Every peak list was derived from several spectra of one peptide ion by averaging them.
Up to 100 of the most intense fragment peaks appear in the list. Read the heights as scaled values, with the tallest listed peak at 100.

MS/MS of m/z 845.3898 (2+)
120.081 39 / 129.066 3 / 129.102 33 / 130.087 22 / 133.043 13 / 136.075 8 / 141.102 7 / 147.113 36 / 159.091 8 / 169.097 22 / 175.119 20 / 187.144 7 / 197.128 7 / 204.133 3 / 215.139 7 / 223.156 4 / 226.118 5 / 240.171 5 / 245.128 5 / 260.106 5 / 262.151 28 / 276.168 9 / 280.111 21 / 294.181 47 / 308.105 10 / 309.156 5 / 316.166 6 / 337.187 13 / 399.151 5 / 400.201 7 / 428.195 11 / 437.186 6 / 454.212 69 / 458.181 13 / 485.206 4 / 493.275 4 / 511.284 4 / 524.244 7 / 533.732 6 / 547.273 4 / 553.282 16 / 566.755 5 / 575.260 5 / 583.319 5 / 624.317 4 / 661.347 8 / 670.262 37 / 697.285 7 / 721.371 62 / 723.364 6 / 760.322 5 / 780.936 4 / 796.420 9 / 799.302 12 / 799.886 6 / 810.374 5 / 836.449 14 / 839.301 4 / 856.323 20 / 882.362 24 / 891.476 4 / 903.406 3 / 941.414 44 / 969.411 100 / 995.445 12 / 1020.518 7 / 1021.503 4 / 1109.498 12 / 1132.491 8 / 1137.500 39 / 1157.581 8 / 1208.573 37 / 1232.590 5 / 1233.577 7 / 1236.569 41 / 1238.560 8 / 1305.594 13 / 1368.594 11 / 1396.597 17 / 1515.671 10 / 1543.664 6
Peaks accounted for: y(1) +K = 147.113; y(2) +F = 294.181; y(3) +C[Carbamidomethyl] = 454.212; y(4) +V = 553.282; y(5) +A = 624.317; y(6) +P = 721.371; y(8) +GI = 891.476; y(9) +E = 1020.518; y(11) +PD = 1232.590; y(13)^2 +GR = 723.364; b(4) = 458.181; b(6) +PD = 670.262; b(7) +E = 799.302; b(8) +G = 856.323; b(9) +I = 969.411; b(9)^2 = 485.206; b(10)^2 +P = 533.732; b(11) +A = 1137.500; b(12) +V = 1236.569; b(13) +C[Carbamidomethyl] = 1396.597; b(14) +F = 1543.664; y(1)-H2O = 129.102; y(1)-NH3 = 130.087; y(2)-H2O = 276.168; y(3)-NH3 = 437.186; b(8)-NH3 = 839.301; a(9) = 941.414; a(11) = 1109.498; a(12) = 1208.573; a(13) = 1368.594; a(14) = 1515.671; internal PA-CO = 141.102; internal PA = 169.097; internal VC[Carbamidomethyl] = 260.106; internal C[Carbamidomethyl]F-CO = 280.111; internal C[Carbamidomethyl]F = 308.105; internal PDEG = 399.151; internal PAVC[Carbamidomethyl] = 428.195; internal PAVC[Carbamidomethyl]F = 575.260; F immonium = 120.081; C(cam) immonium = 133.043; y(11) 13C = 1233.577
What it could be: {"C[Pyro-carbamidomethyl]TGRPDEGIPAVC[Carbamidomethyl]FK": "very high, 99%"}
Mods: cyclised carbamidomethylation on C1 and carbamidomethylation on C13 | Backbone bonds with an ion: 11 of 14

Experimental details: The analysed material came from Escherichia coli. The fragments were produced by HCD.